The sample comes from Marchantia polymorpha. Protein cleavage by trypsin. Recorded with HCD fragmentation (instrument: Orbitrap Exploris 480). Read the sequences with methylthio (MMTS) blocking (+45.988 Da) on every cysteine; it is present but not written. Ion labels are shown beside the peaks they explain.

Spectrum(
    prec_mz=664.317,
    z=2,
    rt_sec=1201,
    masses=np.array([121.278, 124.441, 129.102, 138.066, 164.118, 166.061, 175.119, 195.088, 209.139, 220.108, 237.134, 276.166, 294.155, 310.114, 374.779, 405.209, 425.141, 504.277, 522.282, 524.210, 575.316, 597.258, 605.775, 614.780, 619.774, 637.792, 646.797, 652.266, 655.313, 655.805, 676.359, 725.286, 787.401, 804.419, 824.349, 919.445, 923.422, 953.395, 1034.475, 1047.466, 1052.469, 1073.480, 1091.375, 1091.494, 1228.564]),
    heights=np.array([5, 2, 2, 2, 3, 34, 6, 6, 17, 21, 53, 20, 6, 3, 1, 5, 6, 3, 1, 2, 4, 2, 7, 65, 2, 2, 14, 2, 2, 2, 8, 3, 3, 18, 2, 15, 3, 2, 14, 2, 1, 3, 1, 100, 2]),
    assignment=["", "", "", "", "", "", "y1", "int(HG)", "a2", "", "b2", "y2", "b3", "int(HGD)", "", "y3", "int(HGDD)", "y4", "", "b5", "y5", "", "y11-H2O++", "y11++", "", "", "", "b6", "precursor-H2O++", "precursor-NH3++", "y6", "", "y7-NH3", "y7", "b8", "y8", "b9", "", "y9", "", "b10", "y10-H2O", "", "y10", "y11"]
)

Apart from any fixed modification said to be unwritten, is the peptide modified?
No, none to report.

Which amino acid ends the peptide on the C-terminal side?
R, that is, arginine.

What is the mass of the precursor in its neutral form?
The m/z less the proton mass (1.00728), all multiplied by 2, is 1326.619 Da.

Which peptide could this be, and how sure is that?
1. VHGDDQTAVETR - 0.99

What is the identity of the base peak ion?
The annotation at m/z 1091.494 is y10, which stands for the last 10 residues (GDDQTAVETR), charge 1+.

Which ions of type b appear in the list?
b2, b3, b5, b6, b8, b9 and b10.

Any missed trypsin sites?
Missed sites: 0.

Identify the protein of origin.
non-specific serine/threonine protein kinase (AXG93_402s1230, A0A176WC02), residues 776 to 787; number of other genes with the same peptide: 1.